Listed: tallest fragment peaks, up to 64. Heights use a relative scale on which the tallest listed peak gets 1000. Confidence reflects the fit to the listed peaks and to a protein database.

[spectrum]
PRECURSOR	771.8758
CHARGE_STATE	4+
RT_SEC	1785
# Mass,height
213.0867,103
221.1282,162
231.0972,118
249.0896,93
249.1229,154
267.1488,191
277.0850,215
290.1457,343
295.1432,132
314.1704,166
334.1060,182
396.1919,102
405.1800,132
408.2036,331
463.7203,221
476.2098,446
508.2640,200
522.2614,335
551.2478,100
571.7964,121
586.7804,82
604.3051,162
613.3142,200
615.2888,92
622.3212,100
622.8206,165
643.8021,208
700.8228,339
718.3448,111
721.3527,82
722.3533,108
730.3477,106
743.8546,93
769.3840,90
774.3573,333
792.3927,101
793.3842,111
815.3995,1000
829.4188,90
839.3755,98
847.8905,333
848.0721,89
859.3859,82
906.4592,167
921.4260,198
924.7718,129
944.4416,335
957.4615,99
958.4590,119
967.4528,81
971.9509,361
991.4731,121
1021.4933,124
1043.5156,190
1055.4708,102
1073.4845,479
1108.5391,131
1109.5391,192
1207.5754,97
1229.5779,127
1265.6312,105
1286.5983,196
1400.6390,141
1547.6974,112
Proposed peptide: IAETEKYAHVTFFFNGGVEEPNKGEDR, 99%
Mods: none
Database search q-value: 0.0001
Protein's organism: Roseburia intestinalis
Order not shown by the fragments: I1-A2, T4-A8, G24-E25, D26-R27
Identified fragments:
| m/z | ion |
|---|---|
| 290.1457 | y2 |
| 476.2098 | y4 |
| 604.3051 | y5 |
| 718.3448 | y6 |
| 815.3995 | y7 |
| 408.2036 | y7^2 |
| 944.4416 | y8 |
| 1073.4845 | y9 |
| 586.7804 | y10^2 |
| 1229.5779 | y11 |
| 615.2888 | y11^2 |
| 1286.5983 | y12 |
| 643.8021 | y12^2 |
| 1400.6390 | y13 |
| 700.8228 | y13^2 |
| 1547.6974 | y14 |
| 774.3573 | y14^2 |
| 847.8905 | y15^2 |
| 921.4260 | y16^2 |
| 971.9509 | y17^2 |
| 967.4528 | y25^3 |
| 314.1704 | b3 |
| 906.4592 | b8 |
| 1043.5156 | b9 |
| 522.2614 | b9^2 |
| 571.7964 | b10^2 |
| 622.3212 | b11^2 |
| 769.3840 | b13^2 |
| 463.7203 | y8-H2O^2 |
| 1055.4708 | y9-H2O |
| 839.3755 | y15-NH3^2 |
| 613.3142 | b11-H2O^2 |
| 213.0867 | internal-ET-H2O |
| 221.1282 | internal-TF-CO |
| 231.0972 | internal-ET |
| 249.1229 | internal-TF |
| 267.1488 | internal-FF-CO |
| 295.1432 | internal-FF |
| 396.1919 | internal-TFF |
Likely co-fragmented peptide: M(ox)EGVSDIAGIDAAM(ox)K [z=2] - b2 277.0850, b3 334.1060, y5 551.2478, y7 721.3527, y8 792.3927

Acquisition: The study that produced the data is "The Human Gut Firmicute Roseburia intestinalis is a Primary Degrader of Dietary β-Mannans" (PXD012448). Sample: Roseburia intestinalis L1-82. Experimental condition: strain: L1-82; genome: PRJNA30005; medium: YCFA with 0.5% glucose; time: mid-exponential phase. Proteins were digested with trypsin. Fragmentation by HCD; spectra measured on Q Exactive.